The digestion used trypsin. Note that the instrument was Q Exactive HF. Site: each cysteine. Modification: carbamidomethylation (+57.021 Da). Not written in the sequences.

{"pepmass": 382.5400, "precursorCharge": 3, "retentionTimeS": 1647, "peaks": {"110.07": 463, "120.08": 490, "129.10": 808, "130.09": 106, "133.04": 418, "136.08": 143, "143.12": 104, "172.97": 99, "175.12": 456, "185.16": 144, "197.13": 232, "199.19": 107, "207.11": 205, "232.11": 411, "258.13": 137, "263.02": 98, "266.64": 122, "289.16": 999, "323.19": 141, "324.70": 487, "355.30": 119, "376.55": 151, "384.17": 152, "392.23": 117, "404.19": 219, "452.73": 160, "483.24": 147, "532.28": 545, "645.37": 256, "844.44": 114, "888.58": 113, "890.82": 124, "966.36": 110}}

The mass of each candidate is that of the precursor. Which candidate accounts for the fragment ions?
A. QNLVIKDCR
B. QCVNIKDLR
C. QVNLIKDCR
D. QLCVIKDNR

QLCVIKDNR, candidate D. Number of matched b and y ions: 1 for A, 1 for B, 1 for C and 8 for D.

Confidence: very high, 99%
Labelled peaks:
289.16	y2
532.28	y4
175.12	y1
133.04	imm(C(cam))
645.37	y5
404.19	y3
452.73	y7++
384.17	b3-H2O
483.24	b4-H2O
323.19	y5++
258.13	y4-NH3++
266.64	y4++